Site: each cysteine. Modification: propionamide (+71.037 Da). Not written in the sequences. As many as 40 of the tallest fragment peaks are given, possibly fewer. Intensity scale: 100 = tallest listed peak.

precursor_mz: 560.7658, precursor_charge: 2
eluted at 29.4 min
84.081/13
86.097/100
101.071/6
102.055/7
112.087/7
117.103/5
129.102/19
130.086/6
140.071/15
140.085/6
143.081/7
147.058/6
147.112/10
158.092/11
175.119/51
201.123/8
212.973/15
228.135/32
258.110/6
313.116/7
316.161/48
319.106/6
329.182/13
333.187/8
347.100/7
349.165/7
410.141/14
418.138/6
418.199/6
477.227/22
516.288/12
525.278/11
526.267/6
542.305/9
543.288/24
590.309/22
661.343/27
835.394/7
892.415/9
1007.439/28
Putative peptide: IN(deam)GCAIQCR (prob. 98%)
Elemental formula: C44H77N15O15S2; Explained intensity: 51%; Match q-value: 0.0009; Taxon: Bos taurus; Residues whose order the peaks leave open: none
Labelled peaks:
175.119,y(1)
349.165,y(2)
477.227,y(3)
590.309,y(4)
661.343,y(5)
835.394,y(6)
418.199,y(6)^2
892.415,y(7)
1007.439,y(8)
158.092,y(1)-NH3
201.123,a(2)
347.100,internal N(deam)GC
418.138,internal N(deam)GCA
86.097,imm(L/I)
101.071,imm(Q)
112.087,imm(R-NH3)

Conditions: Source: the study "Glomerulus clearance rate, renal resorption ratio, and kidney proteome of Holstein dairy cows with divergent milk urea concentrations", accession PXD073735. This sample is of Bos taurus origin. The sample: strain: German Holstein; material: kidney cortex and medulla; medium: total mixed ration, 15% crude protein. Cleavage enzyme: trypsin. The mass spectrometer was Q Exactive HF.